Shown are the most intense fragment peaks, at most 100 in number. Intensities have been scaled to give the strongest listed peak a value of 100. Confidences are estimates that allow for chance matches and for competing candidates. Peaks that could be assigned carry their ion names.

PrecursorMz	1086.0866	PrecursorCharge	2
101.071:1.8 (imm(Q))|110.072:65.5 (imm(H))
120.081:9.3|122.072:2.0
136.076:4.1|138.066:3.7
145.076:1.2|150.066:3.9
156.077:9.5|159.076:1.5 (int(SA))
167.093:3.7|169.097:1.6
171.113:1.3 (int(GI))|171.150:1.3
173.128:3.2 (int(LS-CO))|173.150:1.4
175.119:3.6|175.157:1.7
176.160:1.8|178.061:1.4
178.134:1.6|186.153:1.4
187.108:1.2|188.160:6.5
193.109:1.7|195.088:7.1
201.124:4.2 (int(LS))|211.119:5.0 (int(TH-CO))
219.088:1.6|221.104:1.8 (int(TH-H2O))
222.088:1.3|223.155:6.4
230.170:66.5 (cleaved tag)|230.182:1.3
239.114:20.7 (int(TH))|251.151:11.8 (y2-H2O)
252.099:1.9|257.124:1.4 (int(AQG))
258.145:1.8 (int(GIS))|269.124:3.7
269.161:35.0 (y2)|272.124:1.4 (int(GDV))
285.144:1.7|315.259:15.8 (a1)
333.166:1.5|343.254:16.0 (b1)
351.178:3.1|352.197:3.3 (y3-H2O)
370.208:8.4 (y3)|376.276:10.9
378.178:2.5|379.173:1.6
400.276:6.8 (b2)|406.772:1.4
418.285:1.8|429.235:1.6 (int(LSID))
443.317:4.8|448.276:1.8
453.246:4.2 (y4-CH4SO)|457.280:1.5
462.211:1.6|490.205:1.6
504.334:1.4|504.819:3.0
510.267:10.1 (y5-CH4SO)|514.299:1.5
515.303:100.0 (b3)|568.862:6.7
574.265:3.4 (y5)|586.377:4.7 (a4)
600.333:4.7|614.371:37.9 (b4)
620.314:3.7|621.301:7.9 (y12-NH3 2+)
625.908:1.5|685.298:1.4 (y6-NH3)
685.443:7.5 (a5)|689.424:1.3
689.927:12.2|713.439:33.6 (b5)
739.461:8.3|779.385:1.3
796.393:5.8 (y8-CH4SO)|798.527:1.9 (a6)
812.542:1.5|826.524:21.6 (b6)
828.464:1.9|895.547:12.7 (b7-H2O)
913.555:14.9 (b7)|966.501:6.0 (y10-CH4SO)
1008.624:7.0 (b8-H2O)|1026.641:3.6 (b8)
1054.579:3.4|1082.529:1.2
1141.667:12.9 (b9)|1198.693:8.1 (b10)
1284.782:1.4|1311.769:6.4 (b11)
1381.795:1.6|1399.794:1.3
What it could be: {"[TMT6plex]-IGDVVLSIDGISAQGM[Oxidation]THL": "99%"}
Mods: a TMT 6/10/11-plex tag on the N-terminus and oxidation on M16 | Theoretical neutral mass: 2170.1507 Da | Mass error: +3.7 ppm | Backbone bonds with an ion: 14 of 18 | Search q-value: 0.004 | From protein: PDZ and LIM domain protein 5 (Pdlim5, Q8CI51) | Location: 46-64 | Observed mass: 2170.159 Da

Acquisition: Material from Mus musculus was analysed. Sample details: strain: C57BL/6 background; material: tibialis anterior muscle; health: mixed: healthy and Duchenne muscular dystrophy models; time: 16 weeks of age; multiplexed genotypes: wild type, mdx, mdx52 (3 mice each); fraction: IEF fraction 20. Digested with trypsin. Recorded with HCD fragmentation (instrument: Q Exactive).